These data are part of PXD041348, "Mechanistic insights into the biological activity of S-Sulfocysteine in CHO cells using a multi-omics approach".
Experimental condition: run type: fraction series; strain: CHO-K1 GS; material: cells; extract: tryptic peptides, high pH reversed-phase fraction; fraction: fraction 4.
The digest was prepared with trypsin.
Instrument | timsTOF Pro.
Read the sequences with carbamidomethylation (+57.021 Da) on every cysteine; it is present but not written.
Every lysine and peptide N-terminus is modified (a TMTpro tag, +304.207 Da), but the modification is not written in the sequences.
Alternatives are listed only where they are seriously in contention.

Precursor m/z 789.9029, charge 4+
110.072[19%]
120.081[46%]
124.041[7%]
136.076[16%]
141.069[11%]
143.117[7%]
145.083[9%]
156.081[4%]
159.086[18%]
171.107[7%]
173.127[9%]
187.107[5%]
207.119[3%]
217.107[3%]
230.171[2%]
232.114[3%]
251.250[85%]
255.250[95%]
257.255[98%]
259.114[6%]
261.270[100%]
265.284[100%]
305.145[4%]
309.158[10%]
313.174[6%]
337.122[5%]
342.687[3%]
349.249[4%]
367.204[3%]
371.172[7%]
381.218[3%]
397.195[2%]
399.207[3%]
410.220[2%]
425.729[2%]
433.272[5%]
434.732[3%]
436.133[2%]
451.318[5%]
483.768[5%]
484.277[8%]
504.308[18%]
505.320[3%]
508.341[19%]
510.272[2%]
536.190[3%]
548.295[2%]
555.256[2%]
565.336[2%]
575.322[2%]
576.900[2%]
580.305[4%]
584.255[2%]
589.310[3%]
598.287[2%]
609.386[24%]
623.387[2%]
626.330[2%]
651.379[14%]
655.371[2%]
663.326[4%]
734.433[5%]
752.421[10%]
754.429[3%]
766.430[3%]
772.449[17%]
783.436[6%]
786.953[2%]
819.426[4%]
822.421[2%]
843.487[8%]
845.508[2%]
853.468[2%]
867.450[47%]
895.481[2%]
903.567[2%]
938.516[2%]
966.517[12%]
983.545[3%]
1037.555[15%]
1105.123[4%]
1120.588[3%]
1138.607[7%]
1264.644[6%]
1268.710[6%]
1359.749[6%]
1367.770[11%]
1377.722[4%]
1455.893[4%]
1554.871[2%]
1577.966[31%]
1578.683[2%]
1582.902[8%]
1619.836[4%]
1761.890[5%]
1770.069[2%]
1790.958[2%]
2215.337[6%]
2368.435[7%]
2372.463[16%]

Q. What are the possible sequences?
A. QAFTDVATGSLGQGLGAACGM(ox)AYTGK [99%]

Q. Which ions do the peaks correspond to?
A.
  867.450 b5
  120.081 Imm-F
  609.386 y3
  508.341 y2
  504.308 b2
  772.449 y4
  136.076 Imm-Y
  1037.555 b7
  651.379 b3
  966.517 b6
  752.421 b4
  843.487 y5
  1138.607 b8
  1264.644 b10-H2O
  433.272 b1
  451.318 y1
  1619.836 b14-H2O
  1377.722 b11-H2O
  1120.588 b8-H2O
  983.545 y7-CH4SO
  623.387 a3
  436.133 ACGM(ox) internal

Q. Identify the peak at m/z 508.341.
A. Identity of m/z 508.341: y2 - the last 2 residues (GK), charge 1+.

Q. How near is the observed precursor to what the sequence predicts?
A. The deviation from the calculated m/z of 789.9042 is -1.6 ppm.

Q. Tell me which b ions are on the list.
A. b1, b2, b3, b4, b5, b6, b7 and b8.

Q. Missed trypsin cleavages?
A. No site was missed.